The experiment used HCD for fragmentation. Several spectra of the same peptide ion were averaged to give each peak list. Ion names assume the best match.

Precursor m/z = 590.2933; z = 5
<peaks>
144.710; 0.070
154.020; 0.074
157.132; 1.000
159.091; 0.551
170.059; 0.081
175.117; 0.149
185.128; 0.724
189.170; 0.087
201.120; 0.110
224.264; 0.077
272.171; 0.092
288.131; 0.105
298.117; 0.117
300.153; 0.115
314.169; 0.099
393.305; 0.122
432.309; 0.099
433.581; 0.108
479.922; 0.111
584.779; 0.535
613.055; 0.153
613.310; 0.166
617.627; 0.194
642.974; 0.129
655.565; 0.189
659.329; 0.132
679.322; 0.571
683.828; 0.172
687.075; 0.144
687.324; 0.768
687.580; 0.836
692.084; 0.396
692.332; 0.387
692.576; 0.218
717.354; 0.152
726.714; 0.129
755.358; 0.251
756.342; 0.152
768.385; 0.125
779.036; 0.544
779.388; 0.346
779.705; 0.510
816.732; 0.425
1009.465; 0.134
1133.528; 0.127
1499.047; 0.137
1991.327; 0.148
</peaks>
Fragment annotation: 157.132 (a(2)) | 185.128 (b(2)) | 679.322 (y(15)^3) | 159.091 (immonium W) | 779.036 (y(18)^3) | 816.732 (y(19)^3) | 755.358 (y(17)^3) | 175.117 (y(1)) | 1009.465 (y(15)-H2O^2) | 300.153 (int. LAD) | 314.169 (b(3))
Assignment: ALEWLADIWWDDK(+15.99)K(+15.99)H(+15.99)YNPSLKDR - 35%; else ALEWLADIWWDDK(+15.99)K(+15.99)HYNP(+15.99)SLKDR - 15%; else ALEWLADIW(+15.99)WDDK(+15.99)K(+15.99)HYNPSLKDR - 15%; else ALEWLADIWW(+15.99)DDK(+15.99)K(+15.99)HYNPSLKDR - 15%
The doubt is over which residue is modified.